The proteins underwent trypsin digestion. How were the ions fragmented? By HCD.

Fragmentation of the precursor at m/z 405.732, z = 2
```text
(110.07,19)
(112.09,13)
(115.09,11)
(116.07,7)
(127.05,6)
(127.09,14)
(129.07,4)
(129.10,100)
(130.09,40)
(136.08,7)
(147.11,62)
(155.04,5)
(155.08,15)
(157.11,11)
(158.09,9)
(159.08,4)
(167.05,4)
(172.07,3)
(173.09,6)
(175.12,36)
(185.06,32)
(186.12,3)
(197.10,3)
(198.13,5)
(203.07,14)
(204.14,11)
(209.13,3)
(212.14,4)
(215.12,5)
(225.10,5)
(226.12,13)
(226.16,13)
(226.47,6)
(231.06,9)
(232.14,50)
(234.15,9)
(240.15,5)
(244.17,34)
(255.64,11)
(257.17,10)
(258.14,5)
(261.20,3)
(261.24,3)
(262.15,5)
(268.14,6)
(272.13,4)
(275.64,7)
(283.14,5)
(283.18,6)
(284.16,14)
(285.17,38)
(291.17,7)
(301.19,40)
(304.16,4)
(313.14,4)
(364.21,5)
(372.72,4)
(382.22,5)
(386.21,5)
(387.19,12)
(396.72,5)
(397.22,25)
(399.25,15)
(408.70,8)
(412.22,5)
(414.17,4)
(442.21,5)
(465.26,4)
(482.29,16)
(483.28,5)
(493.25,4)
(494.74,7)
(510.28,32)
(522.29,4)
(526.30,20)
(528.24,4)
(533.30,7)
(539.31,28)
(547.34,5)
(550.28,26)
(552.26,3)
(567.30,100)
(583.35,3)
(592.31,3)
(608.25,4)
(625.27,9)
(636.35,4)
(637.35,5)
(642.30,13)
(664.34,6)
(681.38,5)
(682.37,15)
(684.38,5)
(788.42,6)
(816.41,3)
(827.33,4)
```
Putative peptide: RQPQGPK (highly likely)
Mods: none | Elemental formula: C34H59N13O10 | Theoretical neutral mass: 809.4508 Da | Intensity explained: 54% | Bonds covered: 5 of 6 | Order not fixed by the main ion series: R1-Q2
Fragment assignments: 147.11 y1 | 244.17 y2 | 301.19 y3 | 526.30 y5 | 285.17 b2 | 382.22 b3 | 510.28 b4 | 255.64 b4++ | 567.30 b5 | 284.16 b5++ | 129.10 y1-H2O | 130.09 y1-NH3 | 226.16 y2-H2O | 283.18 y3-H2O | 412.22 y4-NH3 | 268.14 b2-NH3 | 493.25 b4-NH3 | 550.28 b5-NH3 | 275.64 b5-NH3++ | 257.17 a2 | 482.29 a4 | 539.31 a5 | 397.22 precursor-NH3++ | 283.14 int PQG | 112.09 immonium R-NH3